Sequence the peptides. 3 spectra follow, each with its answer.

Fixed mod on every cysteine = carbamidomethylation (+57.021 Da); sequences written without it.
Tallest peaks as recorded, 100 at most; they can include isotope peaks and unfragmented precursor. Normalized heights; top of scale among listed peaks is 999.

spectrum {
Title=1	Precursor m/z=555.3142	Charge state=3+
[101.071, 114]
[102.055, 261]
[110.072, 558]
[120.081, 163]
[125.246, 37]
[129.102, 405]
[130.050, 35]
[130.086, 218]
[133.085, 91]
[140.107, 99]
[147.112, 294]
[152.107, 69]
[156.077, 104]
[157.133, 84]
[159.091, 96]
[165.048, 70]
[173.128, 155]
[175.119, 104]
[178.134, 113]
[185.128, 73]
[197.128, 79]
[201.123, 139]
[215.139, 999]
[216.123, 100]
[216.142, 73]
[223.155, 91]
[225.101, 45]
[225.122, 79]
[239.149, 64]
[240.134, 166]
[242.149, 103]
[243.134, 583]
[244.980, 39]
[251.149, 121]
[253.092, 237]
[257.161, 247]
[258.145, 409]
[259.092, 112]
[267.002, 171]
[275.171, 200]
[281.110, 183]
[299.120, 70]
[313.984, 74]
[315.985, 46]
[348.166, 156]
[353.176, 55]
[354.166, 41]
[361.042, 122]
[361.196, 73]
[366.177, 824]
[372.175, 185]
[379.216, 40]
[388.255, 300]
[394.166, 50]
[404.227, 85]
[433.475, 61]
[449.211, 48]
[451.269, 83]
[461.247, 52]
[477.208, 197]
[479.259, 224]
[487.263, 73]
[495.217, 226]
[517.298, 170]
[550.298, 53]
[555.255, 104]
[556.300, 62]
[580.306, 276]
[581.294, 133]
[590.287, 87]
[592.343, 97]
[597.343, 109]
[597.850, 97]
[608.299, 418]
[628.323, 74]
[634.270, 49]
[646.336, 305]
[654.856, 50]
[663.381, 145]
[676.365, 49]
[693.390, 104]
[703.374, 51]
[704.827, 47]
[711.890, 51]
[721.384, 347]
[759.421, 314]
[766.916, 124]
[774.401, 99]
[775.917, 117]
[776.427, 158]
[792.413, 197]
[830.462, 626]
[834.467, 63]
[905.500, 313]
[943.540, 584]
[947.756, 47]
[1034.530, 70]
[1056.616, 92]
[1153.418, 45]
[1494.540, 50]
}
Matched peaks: 147.112 y1, 275.171 y2, 388.255 y3, 517.298 y4, 646.336 y5, 759.421 y6, 830.462 y7, 943.540 y8, 1056.616 y9, 597.343 y10++, 654.856 y11++, 243.134 b2, 608.299 b5, 721.384 b6, 361.196 b6++, 834.467 b7, 905.500 b8, 129.102 y1-H2O, 130.086 y1-NH3, 257.161 y2-H2O, 258.145 y2-NH3, 628.323 y5-H2O, 774.401 y13-NH3++, 225.122 b2-H2O, 590.287 b5-H2O, 703.374 b6-H2O, 215.139 a2, 580.306 a5, 693.390 a6, 157.133 int LA-CO, 185.128 int LA, 223.155 int HL-CO, 242.149 int LQ, 251.149 int HL, 253.092 int DH, 259.092 int EE, 354.166 int E(+14.02)LD-H2O, 366.177 int LDH, 372.175 int E(+14.02)LD, 479.259 int LDHL, 101.071 Q immonium, 102.055 E immonium, 110.072 H immonium, 216.142 a2 iso1, 597.850 y10++ iso1
Call: VE(+14.02)LDHLLAIEELQK
Chance of being right: 85%
Calculated mass: 1662.9192 Da
Share of listed intensity explained: 68%
Bond coverage: 12 of 13
From protein: Small COPII coat GTPase SAR1 (DASC09_042780, A0AAV5QQ84)

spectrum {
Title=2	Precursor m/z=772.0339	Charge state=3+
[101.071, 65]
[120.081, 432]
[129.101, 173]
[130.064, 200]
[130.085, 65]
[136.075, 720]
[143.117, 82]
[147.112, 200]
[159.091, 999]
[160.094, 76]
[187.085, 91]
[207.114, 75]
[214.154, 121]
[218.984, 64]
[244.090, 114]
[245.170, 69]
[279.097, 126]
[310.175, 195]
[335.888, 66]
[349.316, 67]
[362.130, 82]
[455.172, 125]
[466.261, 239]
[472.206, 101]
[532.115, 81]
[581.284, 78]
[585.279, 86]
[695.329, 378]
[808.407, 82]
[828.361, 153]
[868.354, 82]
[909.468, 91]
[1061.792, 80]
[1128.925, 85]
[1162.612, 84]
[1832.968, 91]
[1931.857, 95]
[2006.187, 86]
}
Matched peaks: 147.112 y1, 310.175 y2, 466.261 y4, 581.284 y5, 695.329 y6, 808.407 y7, 909.468 y8, 828.361 b7, 129.101 y1-H2O, 130.085 y1-NH3, 585.279 y10-H2O++, 279.097 int YD, 136.075 Y immonium, 159.091 W immonium, 160.094 W immonium iso1
Call: EIDELNNWIYDTINN(+0.98)GVYK
Chance of being right: 90%
Calculated mass: 2313.0801 Da
Share of listed intensity explained: 60%
Bond coverage: 8 of 18
From protein: Glutathione S-transferase omega-like 2 (DASC09_017740, A0AAV5QI95)

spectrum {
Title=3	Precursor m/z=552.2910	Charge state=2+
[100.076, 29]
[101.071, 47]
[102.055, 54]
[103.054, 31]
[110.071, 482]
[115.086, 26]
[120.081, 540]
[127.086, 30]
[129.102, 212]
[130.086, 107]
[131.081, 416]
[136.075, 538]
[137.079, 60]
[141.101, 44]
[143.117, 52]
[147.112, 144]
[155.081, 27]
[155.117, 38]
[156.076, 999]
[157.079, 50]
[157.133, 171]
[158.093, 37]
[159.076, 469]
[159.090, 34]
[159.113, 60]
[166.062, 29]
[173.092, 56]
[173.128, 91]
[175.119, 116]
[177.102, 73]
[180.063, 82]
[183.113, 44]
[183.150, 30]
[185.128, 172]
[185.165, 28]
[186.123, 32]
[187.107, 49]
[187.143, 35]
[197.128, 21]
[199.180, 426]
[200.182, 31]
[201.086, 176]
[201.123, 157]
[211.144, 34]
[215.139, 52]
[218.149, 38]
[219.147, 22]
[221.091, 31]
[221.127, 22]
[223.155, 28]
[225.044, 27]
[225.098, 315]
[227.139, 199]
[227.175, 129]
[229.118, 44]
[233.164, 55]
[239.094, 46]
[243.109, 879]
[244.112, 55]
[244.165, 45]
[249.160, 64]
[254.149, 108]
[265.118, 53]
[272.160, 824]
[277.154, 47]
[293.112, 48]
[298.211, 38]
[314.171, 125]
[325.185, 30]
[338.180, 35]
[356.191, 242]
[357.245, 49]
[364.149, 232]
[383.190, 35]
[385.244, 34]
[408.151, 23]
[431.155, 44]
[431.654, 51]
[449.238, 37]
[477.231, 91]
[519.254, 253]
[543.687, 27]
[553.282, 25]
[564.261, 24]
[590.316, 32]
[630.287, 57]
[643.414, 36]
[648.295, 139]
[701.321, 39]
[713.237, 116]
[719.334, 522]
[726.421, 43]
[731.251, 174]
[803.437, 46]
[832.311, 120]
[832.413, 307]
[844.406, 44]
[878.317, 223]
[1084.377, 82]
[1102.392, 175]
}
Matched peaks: 156.076 y1, 243.109 y2, 356.191 y3, 519.254 y4, 648.295 y5, 719.334 y6, 832.413 y7, 159.076 b2, 272.160 b3, 385.244 b4, 225.098 y2-H2O, 338.180 y3-H2O, 630.287 y5-H2O, 701.321 y6-H2O, 254.149 b3-H2O, 131.081 a2, 244.165 a3, 157.133 int AI-CO, 173.092 int AE-CO, 173.128 int LS-CO, 183.113 int LS-H2O, 185.128 int AI, 199.180 int II-CO, 201.086 int AE, 201.123 int LS, 227.175 int II, 249.160 int YL-CO, 265.118 int EY-CO, 277.154 int YL, 293.112 int EY, 298.211 int AII, 314.171 int IAE, 364.149 int AEY, 477.231 int IAEY, 102.055 E immonium, 110.071 H immonium, 136.075 Y immonium, 137.079 Y immonium iso1, 157.079 y1 iso1, 200.182 int II-CO iso1, 244.112 y2 iso1
Call: SAIIAEYLSH
Chance of being right: 99%
Calculated mass: 1102.5659 Da
Share of listed intensity explained: 69%
Bond coverage: 8 of 9
From protein: RRM domain-containing protein (DASC09_016050, A0AAV5QIS2)

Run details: Biological source: Saccharomycopsis capsularis. The study asks whether the conserved tRNA-Leu(CAG) gene in Saccharomycopsis yeasts causes CUG codons to be read as leucine as well as serine, especially during meiosis and sporulation. This dataset holds label-free proteomics of sporulating Saccharomycopsis capsularis CBS5638 cultures, processed either as column-fractionated peptides or as whole cell lysates. The aim is to detect which amino acid is found at CUG codon sites. Cells from sporulation plates (YM agar, 25°C, 24 days) lysed and digested with LysC/trypsin using the Preomics iST kit, with or without iST column fractionation; C18 nanoLC (60 or 180 min) on Q Exactive, data-dependent top-12 HCD. Protein cleavage by trypsin. These spectra were measured on Q Exactive. Where isotope peaks gave a fragment's charge, it was converted to its singly charged m/z.